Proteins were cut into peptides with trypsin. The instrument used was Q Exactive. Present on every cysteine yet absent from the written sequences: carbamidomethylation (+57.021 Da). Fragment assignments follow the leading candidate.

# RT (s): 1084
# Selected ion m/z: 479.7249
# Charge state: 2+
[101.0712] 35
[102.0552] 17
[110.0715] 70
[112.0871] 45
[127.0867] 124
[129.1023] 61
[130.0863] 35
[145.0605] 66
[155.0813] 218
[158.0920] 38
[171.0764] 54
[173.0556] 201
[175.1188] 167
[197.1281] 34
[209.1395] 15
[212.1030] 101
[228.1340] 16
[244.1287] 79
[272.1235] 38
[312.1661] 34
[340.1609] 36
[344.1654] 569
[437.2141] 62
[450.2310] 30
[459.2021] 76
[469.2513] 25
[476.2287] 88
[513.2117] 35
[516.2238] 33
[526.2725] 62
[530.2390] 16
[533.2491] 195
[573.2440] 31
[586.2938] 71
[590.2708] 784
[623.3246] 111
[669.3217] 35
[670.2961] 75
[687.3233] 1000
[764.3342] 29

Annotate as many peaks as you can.
175.1188 y1 +R; 476.2287 y4 +PGM[Oxidation]; 533.2491 y5 +G; 590.2708 y6 +G; 687.3233 y7 +P; 344.1654 y7²⁺; 173.0556 b2 +DG; 272.1235 b3 +V; 158.0920 y1-NH3; 459.2021 y4-NH3; 469.2513 y5-CH4SO; 516.2238 y5-NH3; 526.2725 y6-CH4SO; 573.2440 y6-NH3; 623.3246 y7-CH4SO; 670.2961 y7-NH3; 312.1661 y7-CH4SO²⁺; 145.0605 a2; 244.1287 a3; 127.0867 PG-CO internal; 155.0813 PG internal; 197.1281 VP internal; 212.1030 PGG internal; 513.2117 PGGPGM[Oxidation] internal; 112.0871 imm R-NH3

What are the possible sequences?
1. DGVPGGPGM[Oxidation]R (confidence 95%)

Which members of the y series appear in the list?
y1, y4, y5, y6 and y7.

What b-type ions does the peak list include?
b2 and b3.

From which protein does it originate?
Collagen alpha-1(III) chain (COL3A1, P02461), residues 527 to 536.